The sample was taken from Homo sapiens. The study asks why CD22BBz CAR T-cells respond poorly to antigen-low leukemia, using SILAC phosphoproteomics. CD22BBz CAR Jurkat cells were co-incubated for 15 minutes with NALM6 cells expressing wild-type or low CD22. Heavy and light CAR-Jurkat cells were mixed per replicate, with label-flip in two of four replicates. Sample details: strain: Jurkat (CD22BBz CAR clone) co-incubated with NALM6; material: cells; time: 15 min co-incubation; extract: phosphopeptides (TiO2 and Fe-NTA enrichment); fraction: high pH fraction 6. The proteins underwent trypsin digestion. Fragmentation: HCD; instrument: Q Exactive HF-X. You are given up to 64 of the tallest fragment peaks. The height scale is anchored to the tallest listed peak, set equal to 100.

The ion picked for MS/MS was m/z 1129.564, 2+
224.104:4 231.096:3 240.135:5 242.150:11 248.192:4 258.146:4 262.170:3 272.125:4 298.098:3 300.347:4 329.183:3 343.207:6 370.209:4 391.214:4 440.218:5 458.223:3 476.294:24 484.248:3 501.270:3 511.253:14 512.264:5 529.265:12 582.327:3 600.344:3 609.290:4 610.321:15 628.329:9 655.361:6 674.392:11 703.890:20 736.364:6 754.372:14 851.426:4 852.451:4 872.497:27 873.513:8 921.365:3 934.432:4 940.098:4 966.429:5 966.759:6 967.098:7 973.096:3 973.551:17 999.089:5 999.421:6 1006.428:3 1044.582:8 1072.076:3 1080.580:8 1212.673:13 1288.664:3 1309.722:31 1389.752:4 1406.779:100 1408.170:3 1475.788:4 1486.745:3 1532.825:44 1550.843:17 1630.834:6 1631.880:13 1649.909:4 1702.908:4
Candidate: GSLAEAVGS[Phospho]PPPAATPTPTPPTR[Label:13C(6)] (confidence 99%)
PTMs: phosphorylation on S9 and a heavy SILAC label on R23; Molecular formula: C89[13C]6H155N26O35P; Protein: Epsin-1 (EPN1, Q9Y6I3); Neutral mass: 2257.113 Da; Residues the ladder does not order: G1-L3, G8-S9, P12-A13, P16-T17, P18-T19, P20-R23
Peak annotations:
1406.779  y14
1532.825  y16-98
1309.722  y13
872.497  y8
476.294  y4
703.890  y14(2+)
973.551  y9
610.321  b7-18
511.253  b6-18
754.372  b9-98
1631.880  y17-98
1212.673  y12
529.265  b6
674.392  y6
628.329  b7
1080.580  precursor-98(2+)
1044.582  y10
655.361  y13(2+)
440.218  b5-18
240.135  b3-18
851.426  b10-98
272.125  internal AEA
1475.788  y15-98
1702.908  y18-98
1389.752  y14-17
258.146  b3
1486.745  b17-98
1288.664  b15-98
501.270  a6
329.183  b4
458.223  b5